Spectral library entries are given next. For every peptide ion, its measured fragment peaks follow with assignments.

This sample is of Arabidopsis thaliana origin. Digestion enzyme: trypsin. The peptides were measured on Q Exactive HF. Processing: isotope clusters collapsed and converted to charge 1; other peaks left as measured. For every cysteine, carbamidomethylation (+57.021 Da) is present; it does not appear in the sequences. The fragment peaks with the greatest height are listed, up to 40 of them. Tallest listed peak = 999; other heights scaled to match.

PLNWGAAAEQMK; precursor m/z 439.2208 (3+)
101.071	137	imm(Q)
110.072	216	?
115.087	233	AA-CO internal
129.102	130	y1-H2O
130.065	752	?
136.076	305	?
143.081	186	AA internal
147.113	182	y1
175.119	116	?
183.149	164	a2
187.144	610	?
211.144	133	b2
215.139	126	?
239.114	578	?
249.160	299	?
278.153	234	y2
320.170	186	?
325.187	351	b3
329.146	200	AEQ internal
338.182	793	?
389.184	141	y3-NH3
393.225	115	?
394.206	346	?
406.212	175	y3
411.235	132	?
463.271	116	?
488.284	153	?
517.239	176	y4-H2O
523.266	286	?
535.255	578	y4
551.261	291	b5-NH3
568.288	637	b5
601.368	445	?
606.292	999	y5
622.298	255	b6-NH3
639.327	360	b6
662.388	734	?
677.328	827	y6
748.367	174	y7
877.555	178	?
Confidence: 99%